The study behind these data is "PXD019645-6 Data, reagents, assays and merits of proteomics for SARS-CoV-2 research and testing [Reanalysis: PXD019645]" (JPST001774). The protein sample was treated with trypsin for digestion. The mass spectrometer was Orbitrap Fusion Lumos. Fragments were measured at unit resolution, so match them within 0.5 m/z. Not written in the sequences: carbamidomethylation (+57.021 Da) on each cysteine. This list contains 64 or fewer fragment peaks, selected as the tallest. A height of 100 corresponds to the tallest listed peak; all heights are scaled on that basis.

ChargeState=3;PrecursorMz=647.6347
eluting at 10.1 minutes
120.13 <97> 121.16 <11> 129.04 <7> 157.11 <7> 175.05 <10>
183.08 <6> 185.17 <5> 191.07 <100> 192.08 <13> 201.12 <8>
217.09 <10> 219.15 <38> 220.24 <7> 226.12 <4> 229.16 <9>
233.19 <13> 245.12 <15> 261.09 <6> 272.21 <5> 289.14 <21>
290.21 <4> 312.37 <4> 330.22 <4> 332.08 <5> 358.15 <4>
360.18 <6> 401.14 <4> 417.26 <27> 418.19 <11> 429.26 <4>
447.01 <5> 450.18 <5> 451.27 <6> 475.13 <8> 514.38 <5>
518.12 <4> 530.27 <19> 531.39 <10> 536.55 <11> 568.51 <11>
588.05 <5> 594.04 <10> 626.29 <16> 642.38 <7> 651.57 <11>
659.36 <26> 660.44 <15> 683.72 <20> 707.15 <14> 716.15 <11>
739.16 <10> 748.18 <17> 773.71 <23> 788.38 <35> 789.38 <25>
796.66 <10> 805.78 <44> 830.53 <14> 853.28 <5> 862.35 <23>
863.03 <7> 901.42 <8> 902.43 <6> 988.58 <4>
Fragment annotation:
a2	191.07
immonium F	120.13
y13++	805.78
b2	219.15
y6	788.38
y3	417.26
y5	659.36
y14++	862.35
y2	289.14
y11++	683.72
y4	530.27
y12++	748.18
y10++	626.29
y9++ or b10-H2O++	568.51
y1	175.05
b2-H2O	201.12
y7	901.42
y1-H2O	157.11
y5-NH3	642.38
y7++	451.27
y7 iso1	902.43
b3	332.08
y2-NH3	272.21
y8	988.58
b4-H2O	429.26
Interpretation: AFLDEDDM[Oxidation]SLEEIKNR
ID confidence: 0.99
Theoretical neutral mass: 1939.8833 Da | Precursor mass error: -0.5 ppm | Cleavages seen: 13 of 15 | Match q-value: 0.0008 | Order taken from the database: A1-F2, D7-M8